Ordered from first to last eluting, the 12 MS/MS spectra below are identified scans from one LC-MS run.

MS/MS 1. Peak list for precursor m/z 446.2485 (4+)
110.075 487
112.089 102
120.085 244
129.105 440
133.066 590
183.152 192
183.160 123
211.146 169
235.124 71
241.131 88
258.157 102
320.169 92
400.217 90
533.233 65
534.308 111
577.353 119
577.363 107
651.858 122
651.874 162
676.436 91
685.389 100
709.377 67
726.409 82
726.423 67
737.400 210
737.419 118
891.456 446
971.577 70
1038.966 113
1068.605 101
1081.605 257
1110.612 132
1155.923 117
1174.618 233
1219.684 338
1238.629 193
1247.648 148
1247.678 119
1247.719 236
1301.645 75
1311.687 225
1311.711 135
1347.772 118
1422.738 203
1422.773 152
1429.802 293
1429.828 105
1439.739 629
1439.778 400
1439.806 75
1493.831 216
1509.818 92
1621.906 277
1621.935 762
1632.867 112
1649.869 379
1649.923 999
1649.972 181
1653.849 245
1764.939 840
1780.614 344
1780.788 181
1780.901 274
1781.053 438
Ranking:
1. KPM(ox)RAAQFVTRHPIN - probable
Cleavages seen: 6 of 14; Measured neutral mass: 1780.965 Da
Explained peaks: 1649.923 -> b14+, 133.066 -> y1+, 1439.778 -> b12+, 1621.906 -> a14+, 1653.849 -> y14+, 737.400 -> y6+, 1422.738 -> b12-NH3+, 651.858 -> b11++, 1632.867 -> b14-NH3+, 112.089 -> R-NH3 immonium, 400.217 -> b7++

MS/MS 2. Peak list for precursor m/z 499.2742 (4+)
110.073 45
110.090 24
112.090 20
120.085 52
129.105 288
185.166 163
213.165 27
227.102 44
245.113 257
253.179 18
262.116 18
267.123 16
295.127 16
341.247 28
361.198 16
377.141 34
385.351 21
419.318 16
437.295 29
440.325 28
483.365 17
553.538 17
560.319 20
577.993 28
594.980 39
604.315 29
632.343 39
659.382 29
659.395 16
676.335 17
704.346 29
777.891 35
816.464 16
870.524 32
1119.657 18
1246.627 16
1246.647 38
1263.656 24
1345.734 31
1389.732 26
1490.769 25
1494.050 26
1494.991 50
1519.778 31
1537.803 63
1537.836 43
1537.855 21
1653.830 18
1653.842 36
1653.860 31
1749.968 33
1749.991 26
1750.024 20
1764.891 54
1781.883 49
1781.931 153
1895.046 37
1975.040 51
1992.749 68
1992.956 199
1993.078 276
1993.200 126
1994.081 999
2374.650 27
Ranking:
1. VIKVFNDM(ox)KVRKSSTPE - probable
Cleavages seen: 7 of 16; Measured neutral mass: 1993.068 Da
Explained peaks: 1994.081 -> prec+, 245.113 -> y2+, 185.166 -> a2+, 1781.931 -> y15+, 1764.891 -> y15-NH3+, 227.102 -> y2-H2O+, 632.343 -> y16+++, 1895.046 -> y16+, 777.891 -> y13++, 377.141 -> FND internal, 1749.968 -> b15+, 704.346 -> y12++, 341.247 -> b3+, 440.325 -> b4+, 213.165 -> b2+, 1490.769 -> y13-CH4SO+, 112.090 -> R-NH3 immonium, 1653.830 -> y14+, 816.464 -> b7+

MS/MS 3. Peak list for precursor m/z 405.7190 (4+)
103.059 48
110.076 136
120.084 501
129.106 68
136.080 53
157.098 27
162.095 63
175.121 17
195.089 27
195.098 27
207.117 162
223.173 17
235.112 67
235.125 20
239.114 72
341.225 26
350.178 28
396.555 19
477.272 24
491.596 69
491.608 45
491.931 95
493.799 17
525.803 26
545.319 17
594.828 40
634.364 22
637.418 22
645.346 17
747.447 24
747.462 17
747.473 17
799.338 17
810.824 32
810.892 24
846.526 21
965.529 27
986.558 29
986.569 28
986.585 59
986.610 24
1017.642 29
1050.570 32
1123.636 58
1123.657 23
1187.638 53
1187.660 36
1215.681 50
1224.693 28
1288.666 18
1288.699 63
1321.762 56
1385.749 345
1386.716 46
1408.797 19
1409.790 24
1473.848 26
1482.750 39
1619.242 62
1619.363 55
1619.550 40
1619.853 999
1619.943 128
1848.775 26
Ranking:
1. FSPTHGM(ox)VIRKPYA - confident
Cleavages seen: 9 of 13; Measured neutral mass: 1618.847 Da
Explained peaks: 1619.853 -> prec+, 120.084 -> a1+, 1385.749 -> y12+, 207.117 -> a2+, 491.931 -> y13+++ iso1, 491.596 -> y13+++, 235.112 -> b2+, 1288.699 -> y11+, 986.585 -> y9-CH4SO+, 1321.762 -> y12-CH4SO+, 1187.638 -> y10+, 1050.570 -> y9+, 1224.693 -> y11-CH4SO+, 350.178 -> y3+, 525.803 -> y9++, 747.447 -> y6+, 1409.790 -> y13-CH4SO+ iso1, 1123.657 -> y10-CH4SO+, 634.364 -> y5+, 846.526 -> y7+, 1408.797 -> y13-CH4SO+, 396.555 -> y10+++, 493.799 -> y9-CH4SO++, 545.319 -> RKPY internal

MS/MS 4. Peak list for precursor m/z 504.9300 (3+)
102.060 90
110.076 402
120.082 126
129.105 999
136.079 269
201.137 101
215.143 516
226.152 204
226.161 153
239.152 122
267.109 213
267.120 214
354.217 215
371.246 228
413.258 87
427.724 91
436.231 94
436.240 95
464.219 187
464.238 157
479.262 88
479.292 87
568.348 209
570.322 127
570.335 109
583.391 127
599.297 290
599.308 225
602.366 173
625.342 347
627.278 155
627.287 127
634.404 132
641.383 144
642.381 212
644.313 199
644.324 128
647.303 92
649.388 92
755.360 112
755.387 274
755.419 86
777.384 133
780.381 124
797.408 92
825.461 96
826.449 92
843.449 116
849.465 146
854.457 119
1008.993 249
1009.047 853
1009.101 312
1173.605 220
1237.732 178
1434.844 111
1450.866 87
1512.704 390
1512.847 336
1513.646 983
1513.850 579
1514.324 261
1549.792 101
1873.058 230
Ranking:
1. KPQTLGGDSTFFKS - probable
Cleavages seen: 5 of 13; Measured neutral mass: 1511.768 Da
Explained peaks: 625.342 -> b6+, 354.217 -> b3+, 568.348 -> b5+, 226.152 -> b2+, 644.313 -> y12++, 464.219 -> y9-H2O++, 120.082 -> F immonium, 780.381 -> b8-NH3+, 797.408 -> b8+

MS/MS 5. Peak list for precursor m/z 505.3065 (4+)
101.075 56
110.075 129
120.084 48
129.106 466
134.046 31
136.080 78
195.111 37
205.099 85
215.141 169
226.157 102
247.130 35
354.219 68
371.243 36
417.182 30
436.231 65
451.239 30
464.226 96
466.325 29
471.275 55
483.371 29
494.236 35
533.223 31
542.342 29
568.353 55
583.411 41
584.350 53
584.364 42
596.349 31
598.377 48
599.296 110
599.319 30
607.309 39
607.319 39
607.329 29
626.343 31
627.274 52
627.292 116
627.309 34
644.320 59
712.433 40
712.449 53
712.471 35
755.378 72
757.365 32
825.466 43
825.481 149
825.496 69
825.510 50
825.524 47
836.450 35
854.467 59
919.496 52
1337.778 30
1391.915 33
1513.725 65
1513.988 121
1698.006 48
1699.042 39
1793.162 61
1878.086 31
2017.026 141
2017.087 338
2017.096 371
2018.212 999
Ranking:
1. RSGYYKVLGKGKLPKQPV - probable
Cleavages seen: 7 of 17; Measured neutral mass: 2017.197 Da
Explained peaks: 2018.212 -> prec+, 215.141 -> y2+, 627.292 -> b5+, 599.296 -> a5+, 464.226 -> b4+, 755.378 -> b6+, 436.231 -> a4+, 854.467 -> b7+, 568.353 -> y5+, 836.450 -> b7-H2O+, 1391.915 -> y13+, 596.349 -> b11-H2O++, 1337.778 -> b12+

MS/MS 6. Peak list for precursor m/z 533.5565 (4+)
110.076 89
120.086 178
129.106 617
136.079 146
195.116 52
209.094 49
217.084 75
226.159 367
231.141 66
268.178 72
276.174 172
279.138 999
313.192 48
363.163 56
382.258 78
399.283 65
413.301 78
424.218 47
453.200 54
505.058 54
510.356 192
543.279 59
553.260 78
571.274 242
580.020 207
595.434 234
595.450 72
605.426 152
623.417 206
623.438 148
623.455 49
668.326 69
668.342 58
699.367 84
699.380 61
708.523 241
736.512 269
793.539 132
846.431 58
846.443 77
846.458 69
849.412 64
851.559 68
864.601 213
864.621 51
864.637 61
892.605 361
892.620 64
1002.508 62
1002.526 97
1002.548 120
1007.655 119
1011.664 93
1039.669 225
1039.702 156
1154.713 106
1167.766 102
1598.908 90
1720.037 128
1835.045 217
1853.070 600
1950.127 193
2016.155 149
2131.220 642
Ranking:
1. DPKRKIIGVFKPKSEEPY - probable
Cleavages seen: 8 of 17; Measured neutral mass: 2130.197 Da
Explained peaks: 279.138 -> y2+, 2131.220 -> prec+, 1853.070 -> b16+, 571.274 -> PKSEE internal, 1835.045 -> b16-H2O+, 1950.127 -> b17+, 510.356 -> PKRK internal, 2016.155 -> y17+, 623.438 -> PKRKI internal, 136.079 -> Y immonium, 1007.655 -> b9+, 1154.713 -> b10+, 413.301 -> KRK internal, 382.258 -> PKR internal, 668.326 -> PKSEEP internal, 851.559 -> b7+, 849.412 -> y7+, 313.192 -> b5++

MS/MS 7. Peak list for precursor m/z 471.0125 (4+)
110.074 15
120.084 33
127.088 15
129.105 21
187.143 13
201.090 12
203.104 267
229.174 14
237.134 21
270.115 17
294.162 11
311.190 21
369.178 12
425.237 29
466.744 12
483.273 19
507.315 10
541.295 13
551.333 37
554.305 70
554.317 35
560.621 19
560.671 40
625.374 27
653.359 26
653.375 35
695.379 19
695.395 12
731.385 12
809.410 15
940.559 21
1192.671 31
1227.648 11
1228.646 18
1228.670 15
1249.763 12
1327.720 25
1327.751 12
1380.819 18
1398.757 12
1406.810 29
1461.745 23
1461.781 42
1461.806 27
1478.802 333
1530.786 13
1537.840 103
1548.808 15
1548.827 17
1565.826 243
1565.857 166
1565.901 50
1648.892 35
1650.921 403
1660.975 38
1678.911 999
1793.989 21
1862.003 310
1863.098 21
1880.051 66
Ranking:
1. GPRTAAVFRPRPGDSLPS - probable
Cleavages seen: 8 of 17; Measured neutral mass: 1880.021 Da
Explained peaks: 1678.911 -> b16+, 1650.921 -> a16+, 1478.802 -> b14+, 203.104 -> y2+, 1565.826 -> b15+, 1537.840 -> a15+, 554.305 -> b6+, 1461.781 -> b14-NH3+, 653.375 -> b7+, 1192.671 -> b11-NH3+, 625.374 -> a7+, 1327.720 -> y12+, 311.190 -> b3+, 483.273 -> b5+, 1228.646 -> y11+, 127.088 -> a2+, 1548.808 -> b15-NH3+, 541.295 -> y10++, 731.385 -> b14-NH3++, 1398.757 -> y13+, 294.162 -> b3-NH3+, 507.315 -> RPRP internal

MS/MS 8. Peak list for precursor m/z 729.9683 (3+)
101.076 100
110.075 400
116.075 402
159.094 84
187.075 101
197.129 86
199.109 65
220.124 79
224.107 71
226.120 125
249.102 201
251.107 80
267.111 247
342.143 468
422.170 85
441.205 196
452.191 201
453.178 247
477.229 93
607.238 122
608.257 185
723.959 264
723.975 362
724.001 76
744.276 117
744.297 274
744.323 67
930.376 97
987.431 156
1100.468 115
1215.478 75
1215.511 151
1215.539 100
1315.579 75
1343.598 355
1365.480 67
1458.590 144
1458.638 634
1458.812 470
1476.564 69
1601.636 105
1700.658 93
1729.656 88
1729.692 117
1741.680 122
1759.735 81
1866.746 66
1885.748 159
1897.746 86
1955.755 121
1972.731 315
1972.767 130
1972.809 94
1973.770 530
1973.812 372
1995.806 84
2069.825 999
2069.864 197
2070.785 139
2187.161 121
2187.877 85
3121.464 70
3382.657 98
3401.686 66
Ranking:
1. EHGFQDSELGDPCGEQPDLD - probable
Cleavages seen: 6 of 19; Measured neutral mass: 2186.883 Da
Explained peaks: 110.075 -> H immonium, 723.959 -> prec-H2O+++, 267.111 -> b2+, 249.102 -> b2-H2O+, 441.205 -> y4-H2O+, 608.257 -> b11++, 1729.692 -> b16+, 1100.468 -> b10+, 1601.636 -> b15+, 930.376 -> b8+, 1700.658 -> y16-NH3+, 2187.877 -> prec+, 1215.478 -> b11+

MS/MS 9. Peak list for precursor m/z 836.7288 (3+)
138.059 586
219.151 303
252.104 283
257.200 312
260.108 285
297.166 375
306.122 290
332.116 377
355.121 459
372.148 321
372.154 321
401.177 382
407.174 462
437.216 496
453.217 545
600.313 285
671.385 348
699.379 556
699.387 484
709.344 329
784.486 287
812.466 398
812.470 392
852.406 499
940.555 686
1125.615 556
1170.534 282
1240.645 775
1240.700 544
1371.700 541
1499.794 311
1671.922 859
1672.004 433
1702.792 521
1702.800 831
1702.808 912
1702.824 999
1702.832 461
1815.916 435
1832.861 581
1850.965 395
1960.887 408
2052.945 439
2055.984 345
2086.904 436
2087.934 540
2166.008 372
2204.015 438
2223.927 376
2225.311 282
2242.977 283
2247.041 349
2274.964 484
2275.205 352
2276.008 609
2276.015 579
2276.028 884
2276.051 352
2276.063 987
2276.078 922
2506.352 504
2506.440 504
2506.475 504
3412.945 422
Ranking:
1. (ac)-SDRKAVIKNADMSEDMQQDAVD - probable
Cleavages seen: 9 of 21; Measured neutral mass: 2507.165 Da
Explained peaks: 1702.808 -> b15+, 2276.028 -> b20+, 1240.645 -> b11+, 940.555 -> b8+, 699.379 -> b6+, 1371.700 -> b12+, 812.466 -> b7+, 401.177 -> b3+, 2247.041 -> y20-NH3+, 671.385 -> a6+, 372.148 -> QQD internal, 600.313 -> b5+

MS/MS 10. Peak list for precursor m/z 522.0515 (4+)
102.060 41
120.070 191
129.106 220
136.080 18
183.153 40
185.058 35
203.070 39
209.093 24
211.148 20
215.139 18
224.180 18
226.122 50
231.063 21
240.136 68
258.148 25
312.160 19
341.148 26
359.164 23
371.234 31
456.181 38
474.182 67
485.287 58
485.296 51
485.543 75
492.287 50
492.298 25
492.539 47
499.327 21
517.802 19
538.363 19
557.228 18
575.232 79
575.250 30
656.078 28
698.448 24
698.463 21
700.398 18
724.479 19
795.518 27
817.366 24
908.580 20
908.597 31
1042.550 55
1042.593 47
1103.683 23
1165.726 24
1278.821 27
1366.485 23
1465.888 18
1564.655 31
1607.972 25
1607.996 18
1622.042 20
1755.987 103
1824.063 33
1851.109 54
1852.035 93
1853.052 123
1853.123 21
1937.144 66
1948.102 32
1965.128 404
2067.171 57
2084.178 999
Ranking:
1. DDKDTIEKLKEKKLAPIT - probable
Cleavages seen: 8 of 17; Measured neutral mass: 2084.177 Da
Explained peaks: 120.070 -> y1+, 1853.052 -> b16+, 1755.987 -> b15+, 575.232 -> b5+, 474.182 -> b4+, 203.070 -> a2+, 456.181 -> b4-H2O+, 1948.102 -> b17-H2O+, 371.234 -> IEK internal, 341.148 -> b3-H2O+, 817.366 -> b7+, 359.164 -> b3+, 231.063 -> b2+, 499.327 -> EKLK internal, 517.802 -> prec-NH3++++, 557.228 -> b5-H2O+, 215.139 -> y2-H2O+

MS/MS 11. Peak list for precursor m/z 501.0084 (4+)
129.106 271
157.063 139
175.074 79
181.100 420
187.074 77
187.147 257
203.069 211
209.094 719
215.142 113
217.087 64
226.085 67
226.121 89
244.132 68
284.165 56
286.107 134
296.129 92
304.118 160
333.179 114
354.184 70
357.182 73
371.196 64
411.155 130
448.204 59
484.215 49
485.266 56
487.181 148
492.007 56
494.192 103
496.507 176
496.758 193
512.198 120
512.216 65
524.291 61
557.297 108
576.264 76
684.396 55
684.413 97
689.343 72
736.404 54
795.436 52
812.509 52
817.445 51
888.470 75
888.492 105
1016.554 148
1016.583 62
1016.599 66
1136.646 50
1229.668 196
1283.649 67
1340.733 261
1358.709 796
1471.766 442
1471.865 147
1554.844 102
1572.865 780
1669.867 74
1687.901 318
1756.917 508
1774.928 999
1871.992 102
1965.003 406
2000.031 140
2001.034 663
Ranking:
1. EPSDTIENVKAKIQDKEG - confident
Cleavages seen: 14 of 17; Measured neutral mass: 2000.004 Da
Explained peaks: 1774.928 -> y16+, 1358.709 -> y12+, 1572.865 -> y14+, 209.094 -> b2-H2O+, 2001.034 -> prec+, 1756.917 -> y16-H2O+, 1471.766 -> y13+, 1687.901 -> y15+, 1340.733 -> y12-H2O+, 187.147 -> TI-CO internal, 203.069 -> SD internal, 1229.668 -> y11+, 496.758 -> prec-NH3++++, 496.507 -> prec-H2O++++, 304.118 -> SDT internal, 286.107 -> SDT-H2O internal, 411.155 -> b4-H2O+, 512.198 -> b5-H2O+, 333.179 -> y3+, 215.142 -> TI internal, 557.297 -> b10++, 1871.992 -> y17+, 1554.844 -> y14-H2O+, 296.129 -> b3-H2O+, 175.074 -> SD-CO internal, 187.074 -> y2-H2O+, 576.264 -> y5+, 888.470 -> y8+, 1669.867 -> y15-H2O+, 357.182 -> IEN internal, 689.343 -> y6+, 244.132 -> DK internal, 217.087 -> DT internal, 1016.583 -> y9+, 448.204 -> y4+, 485.266 -> KIQD internal, 736.404 -> y13++, 817.445 -> y7+

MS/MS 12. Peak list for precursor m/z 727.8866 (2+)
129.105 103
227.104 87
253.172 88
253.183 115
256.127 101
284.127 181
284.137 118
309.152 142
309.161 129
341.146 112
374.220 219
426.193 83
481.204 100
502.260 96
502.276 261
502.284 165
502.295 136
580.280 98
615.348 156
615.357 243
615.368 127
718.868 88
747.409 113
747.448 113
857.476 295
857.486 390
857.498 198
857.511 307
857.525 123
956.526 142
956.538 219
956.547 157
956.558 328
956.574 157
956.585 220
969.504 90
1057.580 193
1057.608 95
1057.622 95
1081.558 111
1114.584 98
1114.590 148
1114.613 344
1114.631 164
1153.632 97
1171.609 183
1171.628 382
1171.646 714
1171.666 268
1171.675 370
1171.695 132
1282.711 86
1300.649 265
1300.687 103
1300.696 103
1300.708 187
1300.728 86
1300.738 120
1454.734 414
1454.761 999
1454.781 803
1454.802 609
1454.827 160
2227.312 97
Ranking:
1. GPEGGTVELIQGRAA - confident
Cleavages seen: 9 of 14; Measured neutral mass: 1453.759 Da
Explained peaks: 1454.761 -> prec+, 1171.646 -> y12+, 857.486 -> y8+, 1114.613 -> y11+, 502.276 -> y5+, 615.357 -> y6+, 374.220 -> y4+, 284.127 -> b3+, 956.547 -> y9+, 341.146 -> b4+, 1081.558 -> b11+, 1300.687 -> y13+, 256.127 -> a3+, 481.204 -> b6-H2O+, 580.280 -> b7-H2O+, 1153.632 -> y12-H2O+, 1057.608 -> y10+, 718.868 -> prec-H2O++

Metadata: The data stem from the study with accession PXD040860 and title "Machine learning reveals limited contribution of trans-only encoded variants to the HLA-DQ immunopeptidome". Sampled organism(s): Homo sapiens. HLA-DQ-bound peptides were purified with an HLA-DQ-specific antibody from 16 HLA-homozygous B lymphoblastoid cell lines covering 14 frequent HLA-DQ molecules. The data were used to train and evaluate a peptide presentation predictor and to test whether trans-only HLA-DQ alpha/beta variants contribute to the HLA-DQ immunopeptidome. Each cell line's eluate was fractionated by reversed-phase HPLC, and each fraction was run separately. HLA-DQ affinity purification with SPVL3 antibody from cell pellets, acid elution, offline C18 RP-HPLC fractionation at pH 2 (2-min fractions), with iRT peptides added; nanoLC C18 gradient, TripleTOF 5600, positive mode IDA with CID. Conditions of this sample: run type: fraction series; strain: IHW09100; material: HLA-homozygous B lymphoblastoid cells; medium: RPMI with 15% fetal bovine serum and sodium pyruvate; extract: HLA-DQ-bound peptides (SPVL3 antibody affinity eluate); fraction: RP-HPLC fraction 19. Prep note: protease digestion skipped. Instrument of acquisition: TripleTOF 5600.